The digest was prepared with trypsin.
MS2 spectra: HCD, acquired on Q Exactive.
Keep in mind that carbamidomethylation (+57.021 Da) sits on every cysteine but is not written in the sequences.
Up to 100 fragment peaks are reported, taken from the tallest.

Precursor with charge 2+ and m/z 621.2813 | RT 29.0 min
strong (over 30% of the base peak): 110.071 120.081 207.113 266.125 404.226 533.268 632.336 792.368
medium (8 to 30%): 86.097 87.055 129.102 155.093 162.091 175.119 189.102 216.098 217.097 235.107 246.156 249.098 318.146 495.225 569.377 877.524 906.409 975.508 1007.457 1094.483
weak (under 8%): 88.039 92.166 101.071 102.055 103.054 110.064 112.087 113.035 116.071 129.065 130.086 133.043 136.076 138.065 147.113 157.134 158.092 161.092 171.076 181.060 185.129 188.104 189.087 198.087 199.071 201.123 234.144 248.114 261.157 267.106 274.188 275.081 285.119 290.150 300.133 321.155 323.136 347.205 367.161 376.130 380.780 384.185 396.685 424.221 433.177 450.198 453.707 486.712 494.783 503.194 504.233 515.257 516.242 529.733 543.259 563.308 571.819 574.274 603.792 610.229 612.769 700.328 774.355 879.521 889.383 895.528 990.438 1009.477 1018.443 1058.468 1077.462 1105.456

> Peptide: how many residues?
11 residues long.

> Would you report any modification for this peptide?
No modification to report.

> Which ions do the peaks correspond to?
175.119 [y1] | 246.156 [y2] | 347.205 [y3] | 404.226 [y4] | 533.268 [y5] | 632.336 [y6] | 792.368 [y7] | 396.685 [y7²⁺] | 906.409 [y8] | 453.707 [y8²⁺] | 1007.457 [y9] | 504.233 [y9²⁺] | 1094.483 [y10] | 235.107 [b2] | 450.198 [b4] | 610.229 [b5] | 158.092 [y1-NH3] | 515.257 [y5-H2O] | 516.242 [y5-NH3] | 774.355 [y7-H2O] | 889.383 [y8-NH3] | 990.438 [y9-NH3] | 495.225 [y9-H2O²⁺] | 1077.462 [y10-NH3] | 217.097 [b2-H2O] | 318.146 [b3-H2O] | 207.113 [a2] | 612.769 [parent-NH3²⁺] | 161.092 [ST-CO internal] | 171.076 [ST-H2O internal] | 188.104 [TN-CO internal] | 189.087 [ST internal] | 198.087 [TN-H2O internal] | 216.098 [TN internal] | 275.081 [NC internal] | 376.130 [TNC internal] | 503.194 [NCVE internal] | 87.055 [imm(N)] | 102.055 [imm(E)] | 112.087 [imm(R-NH3)] | 120.081 [imm(F)] | 133.043 [imm(C(cam))]

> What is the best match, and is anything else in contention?
FSTNCVEGTAR (0.99)

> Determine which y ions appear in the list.
y1, y2, y3, y4, y5, y6, y7, y8, y9 and y10.

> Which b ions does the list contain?
b2, b4 and b5.